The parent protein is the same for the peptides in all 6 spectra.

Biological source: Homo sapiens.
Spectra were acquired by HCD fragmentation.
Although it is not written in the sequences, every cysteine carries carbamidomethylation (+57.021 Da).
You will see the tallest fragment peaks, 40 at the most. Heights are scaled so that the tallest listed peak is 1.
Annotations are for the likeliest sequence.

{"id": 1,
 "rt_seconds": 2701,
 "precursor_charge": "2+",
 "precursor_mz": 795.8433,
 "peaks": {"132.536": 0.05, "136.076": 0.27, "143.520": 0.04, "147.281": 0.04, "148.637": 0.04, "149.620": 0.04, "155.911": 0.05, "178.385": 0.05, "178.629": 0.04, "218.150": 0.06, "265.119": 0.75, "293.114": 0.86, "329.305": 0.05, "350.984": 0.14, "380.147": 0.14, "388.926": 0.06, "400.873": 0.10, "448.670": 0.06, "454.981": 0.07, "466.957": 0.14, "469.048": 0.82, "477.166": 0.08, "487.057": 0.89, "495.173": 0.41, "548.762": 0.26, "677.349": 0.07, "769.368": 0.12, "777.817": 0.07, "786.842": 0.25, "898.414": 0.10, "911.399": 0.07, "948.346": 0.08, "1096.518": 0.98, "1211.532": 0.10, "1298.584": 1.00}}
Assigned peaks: y2 at 218.150 | y6 at 769.368 | y7 at 898.414 | y9 at 1096.518 | y9 2+ at 548.762 | y10 at 1211.532 | y11 at 1298.584 | b2 at 293.114 | b3 at 380.147 | b4 at 495.173 | b4-H2O at 477.166 | a2 at 265.119 | parent-H2O 2+ at 786.842 | Imm-Y at 136.076
Top candidate: YESDPTEWAMYAK (99%)

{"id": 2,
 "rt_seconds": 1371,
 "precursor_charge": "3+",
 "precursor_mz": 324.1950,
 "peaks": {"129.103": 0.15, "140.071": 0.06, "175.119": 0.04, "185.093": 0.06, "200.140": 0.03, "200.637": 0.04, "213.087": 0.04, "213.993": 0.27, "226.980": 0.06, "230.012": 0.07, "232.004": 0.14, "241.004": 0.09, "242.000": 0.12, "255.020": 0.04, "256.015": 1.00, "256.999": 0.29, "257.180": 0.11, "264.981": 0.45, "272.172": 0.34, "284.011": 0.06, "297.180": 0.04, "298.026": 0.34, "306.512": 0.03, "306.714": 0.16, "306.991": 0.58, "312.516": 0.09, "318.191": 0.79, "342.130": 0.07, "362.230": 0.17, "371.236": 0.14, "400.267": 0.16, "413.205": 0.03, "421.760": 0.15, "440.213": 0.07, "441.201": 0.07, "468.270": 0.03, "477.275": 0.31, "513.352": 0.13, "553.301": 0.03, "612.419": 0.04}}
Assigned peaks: y1 at 175.119 | y2 at 272.172 | y3 at 400.267 | y3 2+ at 200.637 | y4 at 513.352 | y4 2+ at 257.180 | y5 at 612.419 | y5 2+ at 306.714 | y6 2+ at 371.236 | y7 2+ at 421.760 | y6-H2O 2+ at 362.230 | b2-NH3 at 213.087 | b3-NH3 at 342.130 | b4-H2O at 440.213 | b4-NH3 at 441.201 | b5-H2O at 553.301 | parent-H2O 3+ at 318.191
Top candidate: QTEVLKPR (99%)

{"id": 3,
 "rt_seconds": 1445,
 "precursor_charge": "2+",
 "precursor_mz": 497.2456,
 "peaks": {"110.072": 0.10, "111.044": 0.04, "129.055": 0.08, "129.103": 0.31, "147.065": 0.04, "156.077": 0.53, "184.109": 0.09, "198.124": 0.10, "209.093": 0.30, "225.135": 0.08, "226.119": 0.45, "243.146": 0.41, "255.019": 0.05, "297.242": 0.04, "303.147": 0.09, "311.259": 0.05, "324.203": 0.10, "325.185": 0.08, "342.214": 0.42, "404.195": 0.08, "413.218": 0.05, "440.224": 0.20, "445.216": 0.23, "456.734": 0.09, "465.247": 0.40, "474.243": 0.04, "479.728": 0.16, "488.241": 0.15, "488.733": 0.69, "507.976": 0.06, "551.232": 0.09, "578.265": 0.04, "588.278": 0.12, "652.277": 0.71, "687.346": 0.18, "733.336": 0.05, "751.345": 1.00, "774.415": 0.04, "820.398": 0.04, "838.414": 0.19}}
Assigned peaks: y1 at 156.077 | y2 at 303.147 | y3 at 404.195 | y4 at 551.232 | y5 at 652.277 | y6 at 751.345 | y7 2+ at 440.224 | b2 at 243.146 | b3 at 342.214 | b7 at 838.414 | y5-CH4SO at 588.278 | y6-CH4SO at 687.346 | y6-H2O at 733.336 | b2-H2O at 225.135 | b2-NH3 at 226.119 | b3-H2O at 324.203 | b3-NH3 at 325.185 | b7-CH4SO at 774.415 | b7-H2O at 820.398 | parent-CH4SO 2+ at 465.247 | parent-H2O 2+ at 488.241 | parent-NH3 2+ at 488.733 | Imm-H at 110.072
Top candidate: NKVTM[+15.9949]TFH (99%)

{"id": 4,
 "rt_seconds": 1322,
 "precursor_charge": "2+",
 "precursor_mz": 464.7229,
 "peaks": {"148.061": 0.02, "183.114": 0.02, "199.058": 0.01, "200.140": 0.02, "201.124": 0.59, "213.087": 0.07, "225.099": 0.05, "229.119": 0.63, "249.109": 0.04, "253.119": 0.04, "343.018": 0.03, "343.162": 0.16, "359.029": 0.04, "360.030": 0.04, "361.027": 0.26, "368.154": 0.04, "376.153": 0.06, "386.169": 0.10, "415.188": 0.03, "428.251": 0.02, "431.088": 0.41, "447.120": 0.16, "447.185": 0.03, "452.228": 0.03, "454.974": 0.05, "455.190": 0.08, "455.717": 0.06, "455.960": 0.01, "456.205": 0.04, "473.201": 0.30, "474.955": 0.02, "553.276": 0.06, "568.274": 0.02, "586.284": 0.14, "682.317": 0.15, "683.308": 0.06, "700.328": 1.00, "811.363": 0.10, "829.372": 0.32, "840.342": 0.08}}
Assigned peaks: y1 at 148.061 | y2 at 249.109 | y3 at 386.169 | y4 at 473.201 | y5 at 586.284 | y6 at 700.328 | y7 at 829.372 | y7 2+ at 415.188 | b2 at 229.119 | b3 at 343.162 | y3-H2O at 368.154 | y4-H2O at 455.190 | y5-H2O at 568.274 | y6-H2O at 682.317 | y7-H2O at 811.363 | a2 at 201.124 | parent-H2O 2+ at 455.717 | parent-NH3 2+ at 456.205 | internal SH at 225.099 | internal NISH at 452.228
Top candidate: VENISHTE (99%)

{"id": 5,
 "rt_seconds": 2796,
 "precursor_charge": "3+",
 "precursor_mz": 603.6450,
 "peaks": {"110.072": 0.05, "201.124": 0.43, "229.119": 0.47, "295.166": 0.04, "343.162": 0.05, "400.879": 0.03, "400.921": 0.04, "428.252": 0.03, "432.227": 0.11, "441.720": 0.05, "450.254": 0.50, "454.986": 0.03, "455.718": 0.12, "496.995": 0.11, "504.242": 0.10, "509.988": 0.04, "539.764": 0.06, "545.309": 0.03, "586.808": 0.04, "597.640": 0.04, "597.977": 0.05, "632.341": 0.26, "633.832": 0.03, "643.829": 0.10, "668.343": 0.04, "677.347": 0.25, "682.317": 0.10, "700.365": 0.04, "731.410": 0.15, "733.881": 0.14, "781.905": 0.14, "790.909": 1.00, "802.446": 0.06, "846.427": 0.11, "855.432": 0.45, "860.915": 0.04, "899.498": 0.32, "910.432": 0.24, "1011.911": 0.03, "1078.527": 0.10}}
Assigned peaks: y2 at 295.166 | y3 at 432.227 | y4 at 545.309 | y5 at 632.341 | y6 at 731.410 | y7 at 802.446 | y8 at 899.498 | y8 2+ at 450.254 | y11 2+ at 633.832 | y12 2+ at 677.347 | y13 2+ at 733.881 | y14 2+ at 790.909 | y15 2+ at 855.432 | b2 at 229.119 | b3 at 343.162 | b8 at 910.432 | b8 2+ at 455.718 | b9 2+ at 504.242 | b10 at 1078.527 | b10 2+ at 539.764 | y12-H2O 2+ at 668.343 | y14-H2O 2+ at 781.905 | y15-H2O 2+ at 846.427 | a2 at 201.124 | parent-H2O 3+ at 597.640 | parent-NH3 3+ at 597.977 | Imm-H at 110.072
Top candidate: VENISHTEPAVSLHLY (99%)

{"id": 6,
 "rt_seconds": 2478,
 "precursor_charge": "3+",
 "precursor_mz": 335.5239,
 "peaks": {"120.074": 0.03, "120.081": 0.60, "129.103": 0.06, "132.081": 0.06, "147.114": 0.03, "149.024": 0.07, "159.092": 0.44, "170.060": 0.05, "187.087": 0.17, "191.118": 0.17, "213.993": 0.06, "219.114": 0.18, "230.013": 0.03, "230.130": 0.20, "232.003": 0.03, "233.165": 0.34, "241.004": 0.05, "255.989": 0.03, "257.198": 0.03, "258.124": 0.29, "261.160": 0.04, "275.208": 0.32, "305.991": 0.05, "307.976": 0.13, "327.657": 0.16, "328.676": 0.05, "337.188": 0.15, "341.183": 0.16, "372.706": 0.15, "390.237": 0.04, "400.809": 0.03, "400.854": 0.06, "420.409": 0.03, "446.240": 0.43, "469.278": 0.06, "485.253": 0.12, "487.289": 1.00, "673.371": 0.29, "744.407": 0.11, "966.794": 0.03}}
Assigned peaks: y1 at 147.114 | y2 at 275.208 | y3 at 390.237 | y4 at 487.289 | y5 at 673.371 | y5 2+ at 337.188 | y6 at 744.407 | y6 2+ at 372.706 | y7 2+ at 446.240 | b2 at 261.160 | y1-H2O at 129.103 | y2-H2O at 257.198 | y4-H2O at 469.278 | y5-NH3 2+ at 328.676 | a2 at 233.165 | internal FA-CO at 191.118 | internal FA at 219.114 | internal AW-CO at 230.130 | internal AW at 258.124 | internal PDK at 341.183 | Imm-F at 120.081 | Imm-W at 159.092
Top candidate: LFAWPDKK (99%)

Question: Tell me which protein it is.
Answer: Cysteine dioxygenase type 1 (CDO1, Q16878).

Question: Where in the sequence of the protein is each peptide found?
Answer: QTEVLKPR (3-10), YESDPTEWAMYAK (40-52), LFAWPDKK (106-113), VENISHTE (142-149), VENISHTEPAVSLHLY (142-157), NKVTMTFH (175-182).

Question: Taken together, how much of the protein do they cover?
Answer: The peptides include 53 of the 200 residues of the protein (26%).